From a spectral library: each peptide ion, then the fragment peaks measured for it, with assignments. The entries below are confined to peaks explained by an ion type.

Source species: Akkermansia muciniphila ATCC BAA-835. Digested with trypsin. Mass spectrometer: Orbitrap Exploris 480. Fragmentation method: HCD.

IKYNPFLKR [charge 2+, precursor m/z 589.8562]
> MZ = 136.076 | int = 5 | ion = imm(Y)
> MZ = 175.119 | int = 11 | ion = y1
> MZ = 242.186 | int = 13 | ion = b2
> MZ = 405.250 | int = 8 | ion = b3
> MZ = 469.267 | int = 4 | ion = y7^2
> MZ = 524.801 | int = 4 | ion = y8-NH3^2
> MZ = 533.314 | int = 33 | ion = y8^2
> MZ = 660.419 | int = 45 | ion = y5
> MZ = 757.438 | int = 4 | ion = y6-NH3
> MZ = 774.463 | int = 33 | ion = y6
> MZ = 920.500 | int = 7 | ion = y7-NH3
> MZ = 937.526 | int = 100 | ion = y7
> MZ = 1065.618 | int = 5 | ion = y8
Assignment confidence: 99%

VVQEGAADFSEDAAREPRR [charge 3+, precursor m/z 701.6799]
> MZ = 101.071 | int = 31 | ion = imm(Q)
> MZ = 171.149 | int = 76 | ion = a2
> MZ = 175.119 | int = 44 | ion = y1
> MZ = 199.144 | int = 34 | ion = b2
> MZ = 214.640 | int = 7 | ion = y3^2
> MZ = 228.134 | int = 16 | ion = int. VQ
> MZ = 230.114 | int = 9 | ion = int. QE-CO
> MZ = 258.108 | int = 18 | ion = int. QE
> MZ = 327.203 | int = 24 | ion = b3
> MZ = 428.252 | int = 23 | ion = y7^2
> MZ = 485.761 | int = 7 | ion = y8^2
> MZ = 593.800 | int = 8 | ion = y10^2
> MZ = 635.635 | int = 12 | ion = y17^3
> MZ = 667.335 | int = 43 | ion = y11^2
> MZ = 668.651 | int = 9 | ion = y18^3
> MZ = 724.849 | int = 24 | ion = y12^2
> MZ = 760.366 | int = 38 | ion = y13^2
> MZ = 795.885 | int = 18 | ion = y14^2
> MZ = 815.393 | int = 13 | ion = y15-H2O^2
> MZ = 815.888 | int = 23 | ion = y15-NH3^2
> MZ = 824.396 | int = 100 | ion = y15^2
> MZ = 879.915 | int = 26 | ion = y16-H2O^2
> MZ = 888.919 | int = 86 | ion = y16^2
> MZ = 943.944 | int = 18 | ion = y17-H2O^2
> MZ = 944.437 | int = 63 | ion = y17-NH3^2
> MZ = 952.947 | int = 60 | ion = y17^2
> MZ = 1002.482 | int = 9 | ion = y18^2
Assignment confidence: 99%

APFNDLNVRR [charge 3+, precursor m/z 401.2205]
> MZ = 112.087 | int = 1 | ion = imm(R-NH3)
> MZ = 120.081 | int = 9 | ion = imm(F)
> MZ = 141.102 | int = 10 | ion = a2
> MZ = 169.097 | int = 5 | ion = b2
> MZ = 175.119 | int = 9 | ion = y1
> MZ = 217.134 | int = 10 | ion = int. PF-CO
> MZ = 245.130 | int = 3 | ion = int. PF
> MZ = 262.119 | int = 1 | ion = int. FN
> MZ = 314.195 | int = 1 | ion = y2-NH3
> MZ = 329.211 | int = 21 | ion = y5^2
> MZ = 359.174 | int = 1 | ion = int. PFN
> MZ = 377.144 | int = 2 | ion = int. FND
> MZ = 377.540 | int = 35 | ion = y9^3
> MZ = 386.724 | int = 4 | ion = y6^2
> MZ = 413.262 | int = 2 | ion = y3-NH3
> MZ = 435.234 | int = 4 | ion = y7-NH3^2
> MZ = 443.746 | int = 40 | ion = y7^2
> MZ = 474.197 | int = 3 | ion = int. PFND
> MZ = 508.767 | int = 4 | ion = y8-NH3^2
> MZ = 517.280 | int = 100 | ion = y8^2
> MZ = 527.306 | int = 4 | ion = y4-NH3
> MZ = 557.295 | int = 2 | ion = y9-NH3^2
> MZ = 565.807 | int = 22 | ion = y9^2
> MZ = 640.388 | int = 2 | ion = y5-NH3
> MZ = 657.412 | int = 1 | ion = y5
> MZ = 755.417 | int = 3 | ion = y6-NH3
> MZ = 869.463 | int = 2 | ion = y7-NH3
Assignment confidence: 99%